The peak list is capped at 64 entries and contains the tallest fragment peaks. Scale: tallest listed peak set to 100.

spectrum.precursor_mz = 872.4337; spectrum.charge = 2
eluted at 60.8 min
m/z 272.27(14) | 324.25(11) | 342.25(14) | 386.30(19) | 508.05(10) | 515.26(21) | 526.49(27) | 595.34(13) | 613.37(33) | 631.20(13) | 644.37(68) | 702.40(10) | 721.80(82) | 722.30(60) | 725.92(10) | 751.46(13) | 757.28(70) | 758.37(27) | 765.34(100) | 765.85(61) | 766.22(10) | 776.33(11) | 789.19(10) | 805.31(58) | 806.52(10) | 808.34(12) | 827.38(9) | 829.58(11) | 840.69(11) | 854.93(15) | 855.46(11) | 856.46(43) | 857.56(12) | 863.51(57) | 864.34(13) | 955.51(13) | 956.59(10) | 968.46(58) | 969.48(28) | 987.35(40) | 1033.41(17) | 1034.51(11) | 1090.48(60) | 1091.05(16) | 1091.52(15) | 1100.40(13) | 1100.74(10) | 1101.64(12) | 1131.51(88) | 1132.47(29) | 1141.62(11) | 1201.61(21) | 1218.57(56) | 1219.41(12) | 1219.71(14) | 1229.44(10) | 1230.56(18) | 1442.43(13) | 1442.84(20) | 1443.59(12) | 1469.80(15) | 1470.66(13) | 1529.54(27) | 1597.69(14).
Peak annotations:
631.20: y6
1033.41: y10
1090.48: y11 +G
1218.57: y12 +Q
342.25: b3 +EIV
526.49: b5 +AI
1469.80: b14
1597.69: b16 +GA
613.37: y6-H2O
1201.61: y12-NH3
324.25: b3-H2O
751.46: b8-NH3 or y15^2
863.51: p-H2O^2
1034.51: y10 iso1
1219.41: y12 iso1
1470.66: b14 iso1
Rank 1: EIVAIQGGQC[Carbamidomethyl]GN[Deamidated]QIGAK - 55%; alternatively EIVAIQGGQC[Carbamidomethyl]GNQ[Deamidated]IGAK - 25%; alternatively EIVAIQGGQ[Deamidated]C[Carbamidomethyl]GNQIGAK - 15%
Localization is not certain.
Precursor neutral mass: 1742.853 Da

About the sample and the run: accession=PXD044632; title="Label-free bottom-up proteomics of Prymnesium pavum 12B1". The sample comes from Prymnesium parvum. The sample: strain: 12B1; material: lyophilized cell pellet; extract: tryptic peptides (urea/SDS lysate). Protease: trypsin. Instrument: Orbitrap Fusion; fragmentation: CID. Expect fragment mass errors of up to 0.5 m/z.